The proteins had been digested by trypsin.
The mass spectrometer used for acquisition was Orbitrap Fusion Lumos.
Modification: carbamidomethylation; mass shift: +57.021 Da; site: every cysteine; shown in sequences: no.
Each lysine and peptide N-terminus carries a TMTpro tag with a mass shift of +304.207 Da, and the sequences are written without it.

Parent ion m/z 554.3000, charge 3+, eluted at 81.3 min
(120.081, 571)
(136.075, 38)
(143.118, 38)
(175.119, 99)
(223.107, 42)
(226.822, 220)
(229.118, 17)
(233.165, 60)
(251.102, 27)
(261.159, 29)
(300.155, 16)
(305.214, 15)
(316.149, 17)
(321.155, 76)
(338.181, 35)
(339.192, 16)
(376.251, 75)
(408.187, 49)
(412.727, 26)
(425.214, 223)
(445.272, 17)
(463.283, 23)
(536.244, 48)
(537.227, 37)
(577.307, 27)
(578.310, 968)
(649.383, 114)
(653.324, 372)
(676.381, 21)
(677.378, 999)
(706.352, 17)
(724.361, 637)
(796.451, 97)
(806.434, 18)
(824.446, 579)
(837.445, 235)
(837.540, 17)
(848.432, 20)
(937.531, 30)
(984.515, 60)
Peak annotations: 175.12 y(1), 338.18 y(2), 425.21 y(3), 653.32 y(5), 724.36 y(6), 837.45 y(7), 984.52 y(8), 376.25 b(1), 463.28 b(2), 578.31 b(3), 677.38 b(4), 824.45 b(5), 937.53 b(6), 321.16 y(2)-NH3, 408.19 y(3)-NH3, 536.24 y(4)-H2O, 537.23 y(4)-NH3, 706.35 y(6)-H2O, 445.27 b(2)-H2O, 806.43 b(5)-H2O, 649.38 a(4), 796.45 a(5), 223.11 int SY-CO, 229.12 int VE, 233.17 int FL-CO, 251.10 int SY, 261.16 int FL, 300.16 int AVE, 316.15 int VES, 120.08 Imm-F, 136.08 Imm-Y, 305.21 intact tag
Peptide call: ASDVFLAVESYR
Probability correct: 99%
Also possible: none
Error: -0.7 ppm; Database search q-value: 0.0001; Measured neutral mass: 1659.878 Da